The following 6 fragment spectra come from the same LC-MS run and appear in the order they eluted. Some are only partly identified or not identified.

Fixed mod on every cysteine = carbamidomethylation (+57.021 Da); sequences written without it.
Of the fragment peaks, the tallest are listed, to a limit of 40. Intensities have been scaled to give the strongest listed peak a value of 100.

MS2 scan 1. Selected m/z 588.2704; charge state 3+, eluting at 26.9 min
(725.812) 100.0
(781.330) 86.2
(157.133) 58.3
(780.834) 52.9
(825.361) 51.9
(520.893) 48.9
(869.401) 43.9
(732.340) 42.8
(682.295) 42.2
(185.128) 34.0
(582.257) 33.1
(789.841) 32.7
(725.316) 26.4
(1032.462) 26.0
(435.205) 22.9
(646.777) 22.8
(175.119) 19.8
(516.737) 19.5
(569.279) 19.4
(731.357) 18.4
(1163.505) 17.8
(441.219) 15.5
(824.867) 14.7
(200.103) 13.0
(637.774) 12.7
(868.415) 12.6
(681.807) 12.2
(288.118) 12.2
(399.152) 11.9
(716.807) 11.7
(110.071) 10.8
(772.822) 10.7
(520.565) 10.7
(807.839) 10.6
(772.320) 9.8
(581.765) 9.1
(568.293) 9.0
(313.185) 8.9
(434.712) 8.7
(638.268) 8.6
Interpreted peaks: {"y1 +R": 175.119, "y3 +HQ[Deamidated]": 441.219, "y4 +Q": 569.279, "y5 +Y": 732.340, "y6 +H": 869.401, "y6^2": 435.205, "y7 +Y": 1032.462, "y7^2": 516.737, "y8 +M": 1163.505, "y8^2": 582.257, "y9^2 +E": 646.777, "y10^2 +A": 682.295, "y11^2 +S": 725.812, "y12^2 +Q": 789.841, "y13^2 +A": 825.361, "b2 +LA": 185.128, "b3 +Q": 313.185, "y9-18^2": 637.774, "y9-17^2": 638.268, "y11-18^2": 716.807, "y12-18^2": 780.834, "y12-17^2": 781.330, "a2": 157.133, "int(AQ)": 200.103, "int(SAE)": 288.118, "Imm-H": 110.071}
Putative peptide: LAQSAEMYHYQHQ[Deamidated]R (confidence 0.98)
Formula: C76H111N23O24S
Error: +0.0 ppm
Explained intensity: 79%

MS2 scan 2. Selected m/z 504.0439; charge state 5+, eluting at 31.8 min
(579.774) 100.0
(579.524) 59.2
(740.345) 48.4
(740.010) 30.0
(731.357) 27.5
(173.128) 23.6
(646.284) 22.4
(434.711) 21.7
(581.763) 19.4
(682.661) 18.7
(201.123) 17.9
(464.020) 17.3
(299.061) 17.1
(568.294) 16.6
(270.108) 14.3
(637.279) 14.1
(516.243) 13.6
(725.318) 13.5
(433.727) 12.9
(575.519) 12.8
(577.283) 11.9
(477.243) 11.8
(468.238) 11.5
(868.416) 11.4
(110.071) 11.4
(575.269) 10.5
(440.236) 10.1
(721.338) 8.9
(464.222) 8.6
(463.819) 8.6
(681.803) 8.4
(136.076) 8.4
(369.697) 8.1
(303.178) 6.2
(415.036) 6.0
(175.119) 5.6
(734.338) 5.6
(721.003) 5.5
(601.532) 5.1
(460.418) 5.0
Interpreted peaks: {"y1 +R": 175.119, "y2 +Q": 303.178, "y3 +H": 440.236, "y4 +Q": 568.294, "y5 +Y": 731.357, "y6 +H": 868.416, "y6^2": 434.711, "y7^2 +Y": 516.243, "y8^2 +M": 581.763, "y9^2 +E": 646.284, "y10^2 +A": 681.803, "y11^2 +S": 725.318, "y16^3": 682.661, "y17^3 +D": 721.003, "y18^3 +G": 740.010, "y19^5 +P": 463.819, "b2 +IS": 201.123, "y9-18^2": 637.279, "a2": 173.128, "int(PGD)": 270.108, "Imm-H": 110.071, "Imm-Y": 136.076, "y19^5 13C": 464.020, "y19^5 13C2": 464.222, "y17^3 13C": 721.338, "y18^3 13C": 740.345}
Putative peptide: ISPGDQRLAQSAEMYHYQHQR selected as M+1 (confidence 0.90)
Formula: C107H163N35O34S
Explained intensity: 60%

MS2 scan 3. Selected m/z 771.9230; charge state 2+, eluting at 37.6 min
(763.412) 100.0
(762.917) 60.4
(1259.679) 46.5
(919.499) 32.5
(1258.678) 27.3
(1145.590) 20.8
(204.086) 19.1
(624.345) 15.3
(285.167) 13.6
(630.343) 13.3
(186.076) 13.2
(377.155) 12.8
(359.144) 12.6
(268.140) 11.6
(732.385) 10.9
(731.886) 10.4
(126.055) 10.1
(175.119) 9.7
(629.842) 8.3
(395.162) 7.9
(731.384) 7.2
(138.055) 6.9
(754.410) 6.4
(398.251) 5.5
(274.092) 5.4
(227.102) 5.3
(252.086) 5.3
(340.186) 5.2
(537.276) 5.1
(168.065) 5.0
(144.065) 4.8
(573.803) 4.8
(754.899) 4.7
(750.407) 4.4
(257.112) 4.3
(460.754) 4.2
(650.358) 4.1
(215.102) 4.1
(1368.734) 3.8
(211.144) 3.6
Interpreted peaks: {"y1 +R": 175.119, "y5": 537.276, "y6 +L": 650.358, "y9 +PAT": 919.499, "y11 +PE": 1145.590, "y12 +L": 1258.678, "y12^2": 629.842, "b2 +QR": 285.167, "b3 +L": 398.251, "b5 +PE": 624.345, "b13": 1368.734, "b2-17": 268.140, "precursor-18^2": 762.917, "precursor-17^2": 763.412, "int(LP)": 211.144, "int(PE)": 227.102, "int(LPE)": 340.186}
Putative peptide: QRLPEPATLGFSAR (confidence 0.90)
Formula: C68H111N21O20
Error: +0.0 ppm
Explained intensity: 60%

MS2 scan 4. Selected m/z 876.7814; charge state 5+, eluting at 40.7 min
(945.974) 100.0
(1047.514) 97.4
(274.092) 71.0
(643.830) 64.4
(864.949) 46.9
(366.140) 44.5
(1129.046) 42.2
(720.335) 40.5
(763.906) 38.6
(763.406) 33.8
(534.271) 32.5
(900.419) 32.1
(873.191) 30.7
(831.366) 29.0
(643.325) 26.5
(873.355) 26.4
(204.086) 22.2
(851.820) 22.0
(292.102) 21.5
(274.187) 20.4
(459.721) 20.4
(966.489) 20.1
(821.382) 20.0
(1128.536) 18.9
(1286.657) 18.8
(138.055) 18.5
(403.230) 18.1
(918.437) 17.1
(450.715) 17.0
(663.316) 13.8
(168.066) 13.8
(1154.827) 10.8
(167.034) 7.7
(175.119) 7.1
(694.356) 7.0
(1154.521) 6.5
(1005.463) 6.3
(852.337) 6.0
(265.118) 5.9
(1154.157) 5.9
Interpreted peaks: {"y1 +R": 175.119, "y2 +V": 274.187, "y3 +E": 403.230, "y4 +M": 534.271, "y5 +E": 663.316, "y6 +G": 720.335, "y7 +T": 821.382, "y8 +P": 918.437, "y8^2": 459.721, "b31^3": 1154.827, "y8-18": 900.419, "y8-18^2": 450.715, "precursor-18^5": 873.191}
Putative peptide: HKEPPKELDTASSDEEN[Deamidated]EDGDFTVYECPGLAPTGEMEVR (confidence 0.45) or HKEPPKELDTASSDEENEDGDFTVYECPGLAPTGEMEVR selected as M+1 (confidence 0.15)

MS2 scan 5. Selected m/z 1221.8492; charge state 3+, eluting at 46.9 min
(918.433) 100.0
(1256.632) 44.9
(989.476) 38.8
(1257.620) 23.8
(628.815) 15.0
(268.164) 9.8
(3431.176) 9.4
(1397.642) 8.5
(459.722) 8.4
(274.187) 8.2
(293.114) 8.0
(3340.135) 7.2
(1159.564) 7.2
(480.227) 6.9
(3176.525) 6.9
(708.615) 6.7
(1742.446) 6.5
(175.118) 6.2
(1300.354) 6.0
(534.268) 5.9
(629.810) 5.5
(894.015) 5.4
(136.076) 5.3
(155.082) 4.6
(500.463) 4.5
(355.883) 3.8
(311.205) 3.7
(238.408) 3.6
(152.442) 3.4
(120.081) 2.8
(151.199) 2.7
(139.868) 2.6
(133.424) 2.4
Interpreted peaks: {"y1 +R": 175.118, "y2 +V": 274.187, "y4 +ME": 534.268, "y8": 918.433, "y8^2": 459.722, "y9 +A": 989.476, "y11 +GL": 1159.564, "y12 +P": 1256.632, "y12^2": 628.815, "int(PG)": 155.082, "int(PGL)": 268.164, "int(YE)": 293.114, "Imm-F": 120.081, "Imm-Y": 136.076}
Putative peptide: ELDTASSDEENEDGDFTVYECPGLAPTGEMEVR selected as M+1 (confidence 0.60)

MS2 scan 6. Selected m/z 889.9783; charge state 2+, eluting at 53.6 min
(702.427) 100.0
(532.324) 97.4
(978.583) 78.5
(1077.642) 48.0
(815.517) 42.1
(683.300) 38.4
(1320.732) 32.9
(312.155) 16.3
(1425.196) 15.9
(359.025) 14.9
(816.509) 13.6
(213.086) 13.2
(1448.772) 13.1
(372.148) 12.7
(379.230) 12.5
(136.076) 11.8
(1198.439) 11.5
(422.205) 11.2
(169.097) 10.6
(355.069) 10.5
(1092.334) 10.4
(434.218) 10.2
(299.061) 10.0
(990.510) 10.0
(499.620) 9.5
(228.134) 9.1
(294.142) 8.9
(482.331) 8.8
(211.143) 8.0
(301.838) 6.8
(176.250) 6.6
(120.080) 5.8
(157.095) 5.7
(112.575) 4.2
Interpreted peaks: {"y4": 532.324, "y6 +GL": 702.427, "y7 +L": 815.517, "y8 +Y": 978.583, "y9 +V": 1077.642, "y11 +NE": 1320.732, "y12 +Q": 1448.772, "b2-18": 213.086, "b3-18": 312.155, "b6-18": 683.300, "int(LP)": 211.143, "int(VQ)": 228.134, "int(QNE)": 372.148, "Imm-F": 120.080, "Imm-Y": 136.076}
Putative peptide: ETVQNEVYLGLPIFR selected as M+1 (confidence 0.90)
Formula: C82H128N20O24
Explained intensity: 73%

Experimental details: The specimen is from Homo sapiens. The digest was prepared with trypsin. The fragments were produced by HCD.